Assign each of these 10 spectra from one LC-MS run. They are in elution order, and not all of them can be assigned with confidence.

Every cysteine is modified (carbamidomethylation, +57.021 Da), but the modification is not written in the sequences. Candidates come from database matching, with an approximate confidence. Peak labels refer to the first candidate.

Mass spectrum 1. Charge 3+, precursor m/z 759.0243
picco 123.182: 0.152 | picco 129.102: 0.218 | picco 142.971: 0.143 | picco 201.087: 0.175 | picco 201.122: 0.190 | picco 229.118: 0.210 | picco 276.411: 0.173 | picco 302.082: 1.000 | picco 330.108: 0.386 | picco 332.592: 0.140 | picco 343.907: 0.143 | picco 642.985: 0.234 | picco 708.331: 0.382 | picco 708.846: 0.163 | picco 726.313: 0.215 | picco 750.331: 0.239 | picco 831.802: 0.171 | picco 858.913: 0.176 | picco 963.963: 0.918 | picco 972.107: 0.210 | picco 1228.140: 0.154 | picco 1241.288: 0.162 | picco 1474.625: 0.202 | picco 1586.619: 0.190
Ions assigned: [(708.331, "y11++"), (858.913, "y14++"), (963.963, "y16++"), (642.985, "y16+++"), (201.087, "b2"), (330.108, "b3-H2O")]
First choice: EAM[Oxidation]PLSVDHKPDREDEYAR picked at isotope +1
How sure: 60%
Alternatives: anything else (40%)

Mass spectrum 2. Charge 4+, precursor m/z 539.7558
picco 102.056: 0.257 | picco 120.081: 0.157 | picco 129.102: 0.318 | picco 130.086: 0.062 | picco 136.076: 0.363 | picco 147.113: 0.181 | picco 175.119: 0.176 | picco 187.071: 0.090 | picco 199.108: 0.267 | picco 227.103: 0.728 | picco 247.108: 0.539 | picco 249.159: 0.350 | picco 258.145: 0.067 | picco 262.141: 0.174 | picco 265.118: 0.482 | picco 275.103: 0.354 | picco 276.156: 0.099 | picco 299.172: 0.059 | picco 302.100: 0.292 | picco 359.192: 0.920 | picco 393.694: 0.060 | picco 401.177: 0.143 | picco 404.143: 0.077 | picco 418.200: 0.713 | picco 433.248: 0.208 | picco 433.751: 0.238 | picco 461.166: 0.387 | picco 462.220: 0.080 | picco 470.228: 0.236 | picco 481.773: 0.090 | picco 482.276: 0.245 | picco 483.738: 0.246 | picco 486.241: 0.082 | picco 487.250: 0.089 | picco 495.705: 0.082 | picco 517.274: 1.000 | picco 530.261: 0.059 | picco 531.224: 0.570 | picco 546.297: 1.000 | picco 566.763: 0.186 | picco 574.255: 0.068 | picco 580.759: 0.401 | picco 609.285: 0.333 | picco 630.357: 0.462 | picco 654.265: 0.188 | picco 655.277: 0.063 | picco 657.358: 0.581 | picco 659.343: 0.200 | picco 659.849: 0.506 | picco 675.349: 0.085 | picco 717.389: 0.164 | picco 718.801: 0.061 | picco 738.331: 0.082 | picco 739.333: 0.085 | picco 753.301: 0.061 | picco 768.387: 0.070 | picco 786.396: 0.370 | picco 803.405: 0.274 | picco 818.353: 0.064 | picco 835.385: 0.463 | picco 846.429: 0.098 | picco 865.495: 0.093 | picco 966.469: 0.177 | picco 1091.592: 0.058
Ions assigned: [(175.119, "y1"), (418.200, "y3"), (517.274, "y4"), (630.357, "y5"), (717.389, "y6"), (359.192, "y6++"), (846.429, "y7"), (818.353, "b7"), (495.705, "b9++"), (531.224, "b10++"), (580.759, "b11++"), (654.265, "b12++"), (718.801, "b13++"), (401.177, "y3-NH3"), (835.385, "y15-H2O++"), (753.301, "b14-H2O++"), (102.056, "immonium E")]
First choice: AQHESQHGDAVM[Oxidation]ESIVNER picked at isotope +3
How sure: 90%
Formula: C86H137N29O34S; Explained intensity: 35%; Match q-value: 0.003

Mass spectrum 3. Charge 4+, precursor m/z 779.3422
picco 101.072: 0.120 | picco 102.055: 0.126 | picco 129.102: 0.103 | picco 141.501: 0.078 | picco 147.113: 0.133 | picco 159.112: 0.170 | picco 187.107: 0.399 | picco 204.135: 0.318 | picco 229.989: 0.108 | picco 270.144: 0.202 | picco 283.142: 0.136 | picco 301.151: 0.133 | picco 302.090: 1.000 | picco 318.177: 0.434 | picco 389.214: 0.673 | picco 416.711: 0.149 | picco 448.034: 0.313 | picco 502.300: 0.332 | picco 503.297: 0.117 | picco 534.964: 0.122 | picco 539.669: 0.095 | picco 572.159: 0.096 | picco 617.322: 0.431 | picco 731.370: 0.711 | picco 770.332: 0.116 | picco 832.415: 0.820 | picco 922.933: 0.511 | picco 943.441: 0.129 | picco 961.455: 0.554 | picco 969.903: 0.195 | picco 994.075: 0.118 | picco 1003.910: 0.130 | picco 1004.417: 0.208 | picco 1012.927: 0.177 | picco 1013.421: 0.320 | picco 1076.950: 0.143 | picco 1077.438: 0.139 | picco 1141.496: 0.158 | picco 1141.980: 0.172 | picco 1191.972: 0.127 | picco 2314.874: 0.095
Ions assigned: [(147.113, "y1"), (204.135, "y2"), (318.177, "y3"), (389.214, "y4"), (502.300, "y5"), (731.370, "y7"), (832.415, "y8"), (416.711, "y8++"), (961.455, "y9"), (187.107, "b2"), (617.322, "b6"), (969.903, "b18++"), (1013.421, "b19++"), (1077.438, "b20++"), (1141.980, "b21++"), (129.102, "y1-H2O"), (301.151, "y3-NH3"), (943.441, "y9-H2O"), (270.144, "b3-H2O"), (1004.417, "b19-H2O++"), (159.112, "a2"), (101.072, "immonium Q"), (102.055, "immonium E")]
First choice: VSTLTN[Deamidated]GHSNGNHQMEDDSQETNDLANGK
How sure: 30%
Alternatives: VSTLTNGHSN[Deamidated]GNHQMEDDSQETNDLANGK (25%); VSTLTNGHSNGNHQMEDDSQETNDLANGK picked at isotope +1 (25%); VSTLTNGHSNGN[Deamidated]HQMEDDSQETNDLANGK (5%)

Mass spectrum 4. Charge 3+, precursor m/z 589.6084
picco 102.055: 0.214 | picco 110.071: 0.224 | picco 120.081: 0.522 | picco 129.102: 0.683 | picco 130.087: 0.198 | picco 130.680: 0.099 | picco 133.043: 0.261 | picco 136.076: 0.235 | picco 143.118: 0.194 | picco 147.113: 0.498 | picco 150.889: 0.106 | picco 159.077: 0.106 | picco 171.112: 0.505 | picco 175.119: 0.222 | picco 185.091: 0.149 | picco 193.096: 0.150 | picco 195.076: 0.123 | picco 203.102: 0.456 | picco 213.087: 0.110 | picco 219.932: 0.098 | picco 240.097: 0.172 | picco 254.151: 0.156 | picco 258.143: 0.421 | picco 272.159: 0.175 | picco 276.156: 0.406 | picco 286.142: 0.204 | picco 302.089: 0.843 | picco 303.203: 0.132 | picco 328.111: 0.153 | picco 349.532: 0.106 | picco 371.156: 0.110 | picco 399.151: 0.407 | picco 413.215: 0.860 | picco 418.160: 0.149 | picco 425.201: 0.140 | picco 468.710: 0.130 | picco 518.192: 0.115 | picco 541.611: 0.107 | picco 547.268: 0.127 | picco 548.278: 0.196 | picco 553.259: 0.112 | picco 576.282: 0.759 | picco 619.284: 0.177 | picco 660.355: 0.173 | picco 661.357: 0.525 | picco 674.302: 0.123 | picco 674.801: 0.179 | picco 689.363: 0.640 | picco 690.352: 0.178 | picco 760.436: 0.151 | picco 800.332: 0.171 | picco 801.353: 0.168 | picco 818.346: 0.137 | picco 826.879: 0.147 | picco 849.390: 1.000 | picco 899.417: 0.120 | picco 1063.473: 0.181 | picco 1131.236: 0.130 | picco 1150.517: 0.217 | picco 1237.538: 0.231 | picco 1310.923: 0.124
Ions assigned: [(147.113, "y1"), (276.156, "y2"), (413.215, "y3"), (576.282, "y4"), (689.363, "y5"), (849.390, "y6"), (425.201, "y6++"), (1063.473, "y8"), (1150.517, "y9"), (1237.538, "y10"), (619.284, "y10++"), (826.879, "y14++"), (171.112, "b2"), (272.159, "b3"), (818.346, "b8"), (129.102, "y1-H2O"), (130.087, "y1-NH3"), (258.143, "y2-H2O"), (674.302, "y11-H2O++"), (674.801, "y11-NH3++"), (254.151, "b3-H2O"), (800.332, "b8-H2O"), (899.417, "b9-H2O"), (801.353, "b14-H2O++"), (143.118, "a2"), (159.077, "int. GT"), (102.055, "immonium E"), (110.071, "immonium H"), (133.043, "immonium C(cam)"), (136.076, "immonium Y")]
First choice: LGTEQSSDVCLYHEK picked at isotope +1
How sure: 99%
Formula: C74H116N20O28S; Explained intensity: 60%; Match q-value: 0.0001

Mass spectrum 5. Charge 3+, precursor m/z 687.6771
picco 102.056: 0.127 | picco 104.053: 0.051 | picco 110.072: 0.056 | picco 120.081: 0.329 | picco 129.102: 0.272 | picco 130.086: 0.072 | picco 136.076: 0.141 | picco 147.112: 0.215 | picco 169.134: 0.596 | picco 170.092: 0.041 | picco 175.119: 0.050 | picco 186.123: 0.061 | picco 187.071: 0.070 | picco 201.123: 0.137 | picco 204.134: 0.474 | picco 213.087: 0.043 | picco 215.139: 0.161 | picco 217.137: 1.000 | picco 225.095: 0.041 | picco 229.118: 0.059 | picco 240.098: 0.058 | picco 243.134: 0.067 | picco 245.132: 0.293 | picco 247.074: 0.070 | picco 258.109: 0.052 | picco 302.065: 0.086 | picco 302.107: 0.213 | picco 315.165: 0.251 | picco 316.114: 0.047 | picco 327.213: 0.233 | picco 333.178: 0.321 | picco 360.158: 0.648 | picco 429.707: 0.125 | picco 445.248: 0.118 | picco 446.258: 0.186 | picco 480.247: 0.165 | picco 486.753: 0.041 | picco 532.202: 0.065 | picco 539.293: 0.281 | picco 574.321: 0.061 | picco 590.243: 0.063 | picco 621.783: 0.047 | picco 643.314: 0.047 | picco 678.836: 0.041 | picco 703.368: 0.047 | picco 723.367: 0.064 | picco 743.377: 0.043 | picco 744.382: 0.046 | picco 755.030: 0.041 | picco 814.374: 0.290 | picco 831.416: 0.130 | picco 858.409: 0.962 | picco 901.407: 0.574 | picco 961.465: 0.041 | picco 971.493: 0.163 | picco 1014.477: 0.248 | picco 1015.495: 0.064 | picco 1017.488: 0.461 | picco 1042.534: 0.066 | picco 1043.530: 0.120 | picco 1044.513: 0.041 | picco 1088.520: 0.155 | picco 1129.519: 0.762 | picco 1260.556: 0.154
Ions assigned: [(147.112, "y1"), (204.134, "y2"), (333.178, "y3"), (446.258, "y4"), (574.321, "y5"), (831.416, "y7"), (1017.488, "y9"), (1088.520, "y10"), (327.213, "b3"), (539.293, "b5"), (743.377, "b7"), (858.409, "b8"), (429.707, "b8++"), (971.493, "b9"), (1042.534, "b10"), (129.102, "y1-H2O"), (130.086, "y1-NH3"), (186.123, "y2-H2O"), (315.165, "y3-H2O"), (120.081, "b2-NH3++"), (240.098, "int. AGE-H2O"), (258.109, "int. AGE"), (316.114, "int. GEE"), (360.158, "int. PDF"), (532.202, "int. PDFGD"), (102.056, "immonium E"), (744.382, "b7 M+1"), (1043.530, "b10 M+1")]
First choice: RVAPDFGDLAGEEQQLEGK picked at isotope +2
How sure: 99%
Formula: C88H139N25O32; Explained intensity: 50%; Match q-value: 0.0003

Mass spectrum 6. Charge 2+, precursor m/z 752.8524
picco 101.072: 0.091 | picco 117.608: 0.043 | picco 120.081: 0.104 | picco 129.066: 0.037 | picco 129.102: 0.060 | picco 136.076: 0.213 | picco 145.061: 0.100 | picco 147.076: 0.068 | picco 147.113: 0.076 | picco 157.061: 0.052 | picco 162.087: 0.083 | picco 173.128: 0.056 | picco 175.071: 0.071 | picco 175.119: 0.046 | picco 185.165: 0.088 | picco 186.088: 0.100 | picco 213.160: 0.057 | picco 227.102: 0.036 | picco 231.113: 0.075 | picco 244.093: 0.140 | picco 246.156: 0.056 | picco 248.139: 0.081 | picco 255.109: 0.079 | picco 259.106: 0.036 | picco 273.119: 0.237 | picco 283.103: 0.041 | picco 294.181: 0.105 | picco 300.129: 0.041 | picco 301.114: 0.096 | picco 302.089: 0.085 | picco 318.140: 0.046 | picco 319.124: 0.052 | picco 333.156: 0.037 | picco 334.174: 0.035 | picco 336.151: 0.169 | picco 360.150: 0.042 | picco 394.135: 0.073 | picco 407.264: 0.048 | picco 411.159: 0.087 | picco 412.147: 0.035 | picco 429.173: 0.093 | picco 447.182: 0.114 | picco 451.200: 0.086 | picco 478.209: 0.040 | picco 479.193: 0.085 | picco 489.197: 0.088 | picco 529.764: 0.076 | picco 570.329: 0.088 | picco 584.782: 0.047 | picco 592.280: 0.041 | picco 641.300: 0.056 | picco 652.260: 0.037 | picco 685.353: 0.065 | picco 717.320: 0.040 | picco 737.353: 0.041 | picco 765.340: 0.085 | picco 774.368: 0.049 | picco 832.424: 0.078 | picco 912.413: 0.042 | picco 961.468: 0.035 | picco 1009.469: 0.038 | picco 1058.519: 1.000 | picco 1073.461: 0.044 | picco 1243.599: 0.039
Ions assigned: [(147.113, "y1"), (294.181, "y2"), (407.264, "y3"), (570.329, "y4"), (685.353, "y5"), (832.424, "y6"), (961.468, "y7"), (1058.519, "y8"), (529.764, "y8++"), (1243.599, "y10"), (175.071, "b2"), (319.124, "b4"), (447.182, "b5"), (129.102, "y1-H2O"), (584.782, "y9-H2O++"), (157.061, "b2-H2O"), (244.093, "b3-H2O"), (301.114, "b4-H2O"), (429.173, "b5-H2O"), (147.076, "a2"), (145.061, "int. SG"), (186.088, "int. GQ"), (227.102, "int. PE"), (255.109, "int. SGQ-H2O"), (273.119, "int. SGQ"), (360.150, "int. SSGQ"), (489.197, "int. PEFD"), (652.260, "int. PEFDY"), (765.340, "int. PEFDYL"), (101.072, "immonium Q"), (120.081, "immonium F"), (136.076, "immonium Y")]
First choice: SSSGQPEFDYLFK
How sure: 99%
Formula: C69H97N15O23; Explained intensity: 66%; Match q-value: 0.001

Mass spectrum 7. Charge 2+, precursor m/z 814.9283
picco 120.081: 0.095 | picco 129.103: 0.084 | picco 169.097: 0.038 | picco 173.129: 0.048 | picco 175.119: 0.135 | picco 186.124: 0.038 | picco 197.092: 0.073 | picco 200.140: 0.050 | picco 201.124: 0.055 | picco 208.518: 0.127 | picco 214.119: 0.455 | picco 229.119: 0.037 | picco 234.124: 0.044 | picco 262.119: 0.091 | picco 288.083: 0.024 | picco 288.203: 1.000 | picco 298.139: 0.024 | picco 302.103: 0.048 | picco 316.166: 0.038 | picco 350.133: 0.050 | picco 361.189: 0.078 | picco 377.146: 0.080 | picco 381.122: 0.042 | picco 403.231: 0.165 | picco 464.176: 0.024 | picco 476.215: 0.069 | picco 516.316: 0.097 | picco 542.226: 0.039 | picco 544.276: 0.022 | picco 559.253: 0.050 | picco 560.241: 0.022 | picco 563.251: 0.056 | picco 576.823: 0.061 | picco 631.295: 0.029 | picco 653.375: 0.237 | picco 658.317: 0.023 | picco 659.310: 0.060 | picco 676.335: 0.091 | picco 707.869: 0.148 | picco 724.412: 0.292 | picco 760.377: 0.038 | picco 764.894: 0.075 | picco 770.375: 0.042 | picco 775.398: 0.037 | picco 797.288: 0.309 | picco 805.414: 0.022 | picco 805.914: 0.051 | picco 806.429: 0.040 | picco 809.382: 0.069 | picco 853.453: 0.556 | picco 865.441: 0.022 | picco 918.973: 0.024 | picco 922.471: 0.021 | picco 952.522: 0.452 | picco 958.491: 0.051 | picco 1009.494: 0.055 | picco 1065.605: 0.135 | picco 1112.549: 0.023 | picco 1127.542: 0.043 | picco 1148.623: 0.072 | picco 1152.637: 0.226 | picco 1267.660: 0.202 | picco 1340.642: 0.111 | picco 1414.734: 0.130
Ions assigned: [(175.119, "y1"), (288.203, "y2"), (403.231, "y3"), (516.316, "y4"), (653.375, "y5"), (724.412, "y6"), (853.453, "y7"), (952.522, "y8"), (1065.605, "y9"), (1152.637, "y10"), (576.823, "y10++"), (1267.660, "y11"), (1414.734, "y12"), (707.869, "y12++"), (764.894, "y13++"), (214.119, "b2"), (361.189, "b3"), (476.215, "b4"), (563.251, "b5"), (676.335, "b6"), (775.398, "b7"), (1112.549, "b10"), (1340.642, "b12"), (197.092, "b2-NH3"), (658.317, "b6-H2O"), (659.310, "b6-NH3"), (186.124, "a2"), (805.414, "precursor-H2O++"), (805.914, "precursor-NH3++"), (173.129, "int. SL-CO"), (201.124, "int. SL"), (229.119, "int. VE"), (234.124, "int. NF-CO"), (262.119, "int. NF"), (350.133, "int. FDS"), (377.146, "int. NFD"), (464.176, "int. NFDS"), (120.081, "immonium F")]
First choice: VNFDSLVEAHIDLR picked at isotope +1
How sure: 99%
Formula: C72H114N20O23; Explained intensity: 80%; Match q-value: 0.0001

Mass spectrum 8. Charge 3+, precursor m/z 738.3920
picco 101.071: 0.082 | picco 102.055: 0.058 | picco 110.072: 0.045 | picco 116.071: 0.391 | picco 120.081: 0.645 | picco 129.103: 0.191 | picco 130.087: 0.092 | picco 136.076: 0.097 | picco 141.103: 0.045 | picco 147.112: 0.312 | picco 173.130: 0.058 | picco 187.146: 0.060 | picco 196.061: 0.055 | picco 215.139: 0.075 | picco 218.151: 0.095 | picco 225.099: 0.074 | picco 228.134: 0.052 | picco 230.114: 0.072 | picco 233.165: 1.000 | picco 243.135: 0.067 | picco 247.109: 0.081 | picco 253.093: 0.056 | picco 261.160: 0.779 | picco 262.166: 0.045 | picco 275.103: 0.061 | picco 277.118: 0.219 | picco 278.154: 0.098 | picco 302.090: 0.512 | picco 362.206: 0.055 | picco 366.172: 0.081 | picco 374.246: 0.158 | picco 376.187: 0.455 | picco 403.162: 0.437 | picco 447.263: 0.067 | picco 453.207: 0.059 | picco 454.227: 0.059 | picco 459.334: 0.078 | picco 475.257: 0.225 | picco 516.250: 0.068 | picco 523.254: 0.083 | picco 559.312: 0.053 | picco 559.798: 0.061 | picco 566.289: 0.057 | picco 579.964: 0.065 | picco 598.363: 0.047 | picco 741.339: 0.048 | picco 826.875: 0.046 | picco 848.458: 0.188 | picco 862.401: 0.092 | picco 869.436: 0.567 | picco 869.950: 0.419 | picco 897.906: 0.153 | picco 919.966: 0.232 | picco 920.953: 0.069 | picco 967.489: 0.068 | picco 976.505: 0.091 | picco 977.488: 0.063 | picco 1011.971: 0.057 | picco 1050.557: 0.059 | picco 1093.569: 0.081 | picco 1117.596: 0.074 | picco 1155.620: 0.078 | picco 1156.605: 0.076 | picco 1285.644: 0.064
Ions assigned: [(147.112, "y1"), (218.151, "y2"), (459.334, "y4"), (1155.620, "y10"), (869.436, "y15++"), (919.966, "y16++"), (976.505, "y17++"), (261.160, "b2"), (374.246, "b3"), (129.103, "y1-H2O"), (130.087, "y1-NH3"), (967.489, "y17-H2O++"), (233.165, "a2"), (187.146, "int. LT-CO"), (215.139, "int. LT"), (228.134, "int. NL"), (243.135, "int. LE"), (277.118, "int. FE"), (362.206, "int. FLT"), (102.055, "immonium E"), (120.081, "immonium F")]
First choice: IFLTPENLETGFEFDKLAK picked at isotope +1
How sure: 90%
Formula: C104H158N22O31; Explained intensity: 49%; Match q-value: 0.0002

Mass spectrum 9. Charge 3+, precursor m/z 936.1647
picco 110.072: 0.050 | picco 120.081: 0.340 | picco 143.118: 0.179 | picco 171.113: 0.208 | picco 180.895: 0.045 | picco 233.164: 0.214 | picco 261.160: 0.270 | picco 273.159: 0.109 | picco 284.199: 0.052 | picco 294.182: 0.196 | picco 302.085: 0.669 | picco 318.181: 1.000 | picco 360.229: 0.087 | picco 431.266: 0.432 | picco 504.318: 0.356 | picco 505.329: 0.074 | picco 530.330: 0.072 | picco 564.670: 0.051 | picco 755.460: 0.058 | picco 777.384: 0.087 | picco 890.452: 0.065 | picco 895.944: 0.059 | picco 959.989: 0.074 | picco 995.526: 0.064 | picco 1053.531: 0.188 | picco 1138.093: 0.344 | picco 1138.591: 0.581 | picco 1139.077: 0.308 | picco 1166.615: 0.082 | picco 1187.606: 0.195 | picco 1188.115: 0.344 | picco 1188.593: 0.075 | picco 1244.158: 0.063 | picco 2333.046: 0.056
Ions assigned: [(294.182, "y2"), (504.318, "y4"), (959.989, "y16++"), (995.526, "y17++"), (1138.093, "y20++"), (1187.606, "y21++"), (1244.158, "y22++"), (171.113, "b2"), (318.181, "b3"), (431.266, "b4"), (530.330, "b5"), (143.118, "a2"), (233.164, "int. FL-CO"), (261.160, "int. FL"), (360.229, "int. VFL"), (120.081, "immonium F"), (1138.591, "y20++ M+1"), (1188.115, "y21++ M+1")]
First choice: AVFLVGDLAESQLQNTEKDELPIFK picked at isotope +2
How sure: 90%
Formula: C127H202N30O41; Explained intensity: 71%; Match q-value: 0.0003

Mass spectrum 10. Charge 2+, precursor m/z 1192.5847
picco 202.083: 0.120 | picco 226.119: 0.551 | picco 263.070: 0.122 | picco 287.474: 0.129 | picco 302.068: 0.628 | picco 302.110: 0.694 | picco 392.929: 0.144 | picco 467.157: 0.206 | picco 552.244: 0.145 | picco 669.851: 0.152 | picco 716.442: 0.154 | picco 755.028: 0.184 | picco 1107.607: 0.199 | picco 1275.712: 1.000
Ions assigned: [(716.442, "y6"), (1107.607, "y9"), (1275.712, "y11"), (467.157, "b4")]
First choice: GFM[Oxidation]DLAN[Deamidated]DNLPAPFFTLNQLK picked at isotope +1
How sure: 30%
Alternatives: GFM[Oxidation]DLANDN[Deamidated]LPAPFFTLNQLK picked at isotope +1 (30%); anything else (40%)

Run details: Taxon: Arabidopsis thaliana. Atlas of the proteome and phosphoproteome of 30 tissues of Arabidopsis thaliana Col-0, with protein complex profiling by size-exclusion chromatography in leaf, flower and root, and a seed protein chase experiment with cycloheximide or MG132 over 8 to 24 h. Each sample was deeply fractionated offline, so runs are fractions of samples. Sample conditions: strain: Columbia-0; genotype: wild type. The protease here was trypsin. The spectra come from Q Exactive HF, and fragmentation was by HCD.